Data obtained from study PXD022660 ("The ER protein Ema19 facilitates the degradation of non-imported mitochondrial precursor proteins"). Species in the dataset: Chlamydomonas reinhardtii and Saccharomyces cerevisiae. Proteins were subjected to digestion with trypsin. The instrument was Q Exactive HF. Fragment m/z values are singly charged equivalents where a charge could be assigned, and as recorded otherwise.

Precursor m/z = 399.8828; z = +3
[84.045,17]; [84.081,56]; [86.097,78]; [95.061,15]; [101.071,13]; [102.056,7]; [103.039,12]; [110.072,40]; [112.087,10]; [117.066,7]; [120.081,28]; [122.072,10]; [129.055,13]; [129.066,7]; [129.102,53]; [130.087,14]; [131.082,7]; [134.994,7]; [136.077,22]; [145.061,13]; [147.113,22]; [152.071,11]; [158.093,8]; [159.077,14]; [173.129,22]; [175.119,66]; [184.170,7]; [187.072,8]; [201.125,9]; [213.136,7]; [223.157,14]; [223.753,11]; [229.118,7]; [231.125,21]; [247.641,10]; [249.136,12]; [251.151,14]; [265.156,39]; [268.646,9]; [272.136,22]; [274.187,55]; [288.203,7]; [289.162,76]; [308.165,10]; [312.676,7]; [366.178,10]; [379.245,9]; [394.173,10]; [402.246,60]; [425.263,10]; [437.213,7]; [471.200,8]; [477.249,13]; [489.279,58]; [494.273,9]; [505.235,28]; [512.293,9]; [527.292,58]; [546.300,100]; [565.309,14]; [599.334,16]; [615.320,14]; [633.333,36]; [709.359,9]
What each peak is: 175.12 y1 +R; 289.16 y2 +N; 402.25 y3 +I; 489.28 y4 +S; 546.30 y5 +G; 633.33 y6 +S; 379.25 b3 +KHI; 494.27 b4 +D; 247.64 b4++; 565.31 b5 +A; 709.36 b7 +SG; 158.09 y1-NH3; 272.14 y2-NH3; 615.32 y6-H2O; 308.17 y6-H2O++; 249.14 b2-NH3; 477.25 b4-NH3; 117.07 SG-CO internal; 131.08 AS-CO internal; 145.06 SG internal; 159.08 AS internal; 173.13 SI-CO internal; 187.07 DA internal; 201.13 SI internal; 223.16 HI-CO internal; 229.12 ID internal; 251.15 HI internal; 366.18 HID internal; 437.21 HIDA internal; 84.08 immonium K-NH3; 86.10 immonium L/I; 110.07 immonium H; 112.09 immonium R-NH3
Assignment: KHIDASGSINR
Estimated confidence: 0.99
Runners-up: none close
Molecular formula: C49H84N18O17
Calculated monoisotopic mass: 1196.6262 Da
Error: +0.3 ppm
Cleavages seen: 8 of 10
Peptide ends: one end was not made by the enzyme
Residues whose order the peaks leave open: K1-I3